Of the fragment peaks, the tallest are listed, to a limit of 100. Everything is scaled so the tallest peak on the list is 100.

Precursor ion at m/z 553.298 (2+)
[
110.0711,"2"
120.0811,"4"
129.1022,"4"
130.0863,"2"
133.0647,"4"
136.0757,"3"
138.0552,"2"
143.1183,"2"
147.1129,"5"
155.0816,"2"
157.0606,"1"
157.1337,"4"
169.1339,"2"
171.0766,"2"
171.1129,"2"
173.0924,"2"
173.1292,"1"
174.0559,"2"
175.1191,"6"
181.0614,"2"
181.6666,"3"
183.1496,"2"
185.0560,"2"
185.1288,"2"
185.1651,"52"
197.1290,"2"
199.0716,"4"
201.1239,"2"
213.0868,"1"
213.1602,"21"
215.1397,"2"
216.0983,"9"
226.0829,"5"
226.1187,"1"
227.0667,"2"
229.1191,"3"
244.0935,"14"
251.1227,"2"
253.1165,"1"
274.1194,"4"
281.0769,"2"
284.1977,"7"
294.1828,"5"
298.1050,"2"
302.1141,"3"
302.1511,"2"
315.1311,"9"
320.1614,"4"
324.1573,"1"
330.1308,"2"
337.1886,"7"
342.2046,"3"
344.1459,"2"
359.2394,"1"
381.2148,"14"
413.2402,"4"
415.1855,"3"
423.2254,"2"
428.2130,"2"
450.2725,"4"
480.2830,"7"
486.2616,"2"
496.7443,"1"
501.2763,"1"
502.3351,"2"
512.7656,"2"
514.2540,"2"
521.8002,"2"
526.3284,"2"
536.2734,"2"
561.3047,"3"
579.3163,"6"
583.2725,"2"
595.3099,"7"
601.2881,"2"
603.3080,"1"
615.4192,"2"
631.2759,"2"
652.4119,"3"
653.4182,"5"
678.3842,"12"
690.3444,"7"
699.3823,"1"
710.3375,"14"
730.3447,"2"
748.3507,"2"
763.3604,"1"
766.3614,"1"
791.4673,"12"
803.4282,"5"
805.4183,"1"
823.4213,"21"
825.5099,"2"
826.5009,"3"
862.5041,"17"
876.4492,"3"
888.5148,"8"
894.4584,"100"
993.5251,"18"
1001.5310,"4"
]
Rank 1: NEALVEIW[Trp->Kynurenin]K, probability 90%
Share of listed intensity explained: 24%
Bond coverage: 7 of 8
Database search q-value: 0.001
Precursor neutral mass: 1104.581 Da
Residues the ladder does not order: N1-E2
Peak labels:
y1-H2O: 129.1022
y1-NH3: 130.0863
y1: 147.1129
a2: 216.0983
b2-H2O: 226.0829
b2-NH3: 227.0667
b2: 244.0935
internal ALV: 284.1977
b3-NH3: 298.1050
b3: 315.1311
y2-NH3: 320.1614
y2: 337.1886
internal LVE: 342.2046
internal EALV: 413.2402
b4: 428.2130
y3: 450.2725
y4-H2O: 561.3047
y4: 579.3163
y5: 678.3842
y6: 791.4673
y7: 862.5041

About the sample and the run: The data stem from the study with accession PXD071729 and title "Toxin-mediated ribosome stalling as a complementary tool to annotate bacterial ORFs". The sample analysed here came from Mycobacterium tuberculosis H37Rv. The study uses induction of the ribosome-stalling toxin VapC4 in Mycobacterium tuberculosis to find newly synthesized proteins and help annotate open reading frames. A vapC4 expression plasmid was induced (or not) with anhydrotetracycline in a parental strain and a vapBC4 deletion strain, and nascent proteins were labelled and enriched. Cultures induced with anhydrotetracycline 36 h, labelled with azidohomoalanine 12 h; newly synthesized proteins captured on alkyne click-chemistry resin, on-column trypsin digestion; label-free LC-MS/MS on Orbitrap Eclipse. For digestion, trypsin was used. Spectra from Orbitrap Eclipse.